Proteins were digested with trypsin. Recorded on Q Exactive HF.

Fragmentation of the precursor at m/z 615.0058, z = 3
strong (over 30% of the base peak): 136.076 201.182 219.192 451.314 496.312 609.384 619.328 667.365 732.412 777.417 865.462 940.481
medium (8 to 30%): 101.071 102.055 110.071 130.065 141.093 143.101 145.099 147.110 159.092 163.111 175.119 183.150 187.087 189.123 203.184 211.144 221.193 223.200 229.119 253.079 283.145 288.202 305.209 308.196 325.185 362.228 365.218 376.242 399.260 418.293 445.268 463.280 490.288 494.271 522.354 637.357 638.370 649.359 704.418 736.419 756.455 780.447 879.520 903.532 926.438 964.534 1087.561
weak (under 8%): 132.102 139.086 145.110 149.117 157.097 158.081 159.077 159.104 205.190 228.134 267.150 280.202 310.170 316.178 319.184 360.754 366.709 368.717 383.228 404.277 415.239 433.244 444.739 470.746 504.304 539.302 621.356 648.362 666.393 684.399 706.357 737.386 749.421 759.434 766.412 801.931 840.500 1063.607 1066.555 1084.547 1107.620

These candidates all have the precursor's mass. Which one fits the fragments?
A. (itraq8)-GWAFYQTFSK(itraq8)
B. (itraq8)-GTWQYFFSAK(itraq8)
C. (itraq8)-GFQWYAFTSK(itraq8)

Option B.

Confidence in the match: 0.99
Peak annotations:
imm(Q)	101.071
imm(Y)	136.076
imm(W)	159.092
intact tag	305.209
b1+	362.228
b2-H2O+	445.268
y1+	451.314
b2+	463.280
y2+	522.354
y3+	609.384
a3+	621.356
b3+	649.359
a4+	749.421
y4+	756.455
b4+	777.417
y5+	903.532
b5+	940.481
b6+	1087.561